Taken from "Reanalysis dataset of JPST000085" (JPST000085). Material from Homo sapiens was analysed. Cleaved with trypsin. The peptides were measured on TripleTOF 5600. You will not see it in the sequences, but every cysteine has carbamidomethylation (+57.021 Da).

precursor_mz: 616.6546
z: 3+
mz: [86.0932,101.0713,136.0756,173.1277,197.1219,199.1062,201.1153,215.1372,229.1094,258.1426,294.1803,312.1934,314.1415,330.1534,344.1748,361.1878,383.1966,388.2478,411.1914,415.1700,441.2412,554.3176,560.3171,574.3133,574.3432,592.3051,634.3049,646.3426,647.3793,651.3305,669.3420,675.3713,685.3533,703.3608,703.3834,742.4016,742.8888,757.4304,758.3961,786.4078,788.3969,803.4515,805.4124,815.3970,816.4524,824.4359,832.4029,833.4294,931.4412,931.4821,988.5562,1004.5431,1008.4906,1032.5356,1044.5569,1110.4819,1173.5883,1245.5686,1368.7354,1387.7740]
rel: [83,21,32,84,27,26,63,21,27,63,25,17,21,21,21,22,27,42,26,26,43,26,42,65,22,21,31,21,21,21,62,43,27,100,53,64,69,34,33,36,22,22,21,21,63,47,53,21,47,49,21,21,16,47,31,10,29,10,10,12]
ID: SIYPTLEIDIEGELQK (high, 99%)
Modifications: none
Chemical formula: C83H134N18O29
Intensity explained: 47%
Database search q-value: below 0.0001
Protein match: Adenylosuccinate synthetase isozyme 2 (ADSS2, P30520)
Protein's organism: Homo sapiens
Residues whose order the peaks leave open: S1-I2, P4-L6, G12-E13, L14-K16
Fragment assignments: 101.0713 imm(Q), 136.0756 imm(Y), 173.1277 a2, 258.1426 y2-NH3, 294.1803 int PTL-H2O, 312.1934 int PTL, 388.2478 y3, 554.3176 int PTLEI, 574.3133 y5, 647.3793 a6, 669.3420 int PTLEID, 675.3713 b6, 685.3533 y6-H2O, 703.3608 y6, 742.8888 y13^2, 786.4078 b7-H2O, 816.4524 y7, 824.4359 y14^2, 931.4821 y8, 1032.5356 b9, 1044.5569 y9, 1173.5883 y10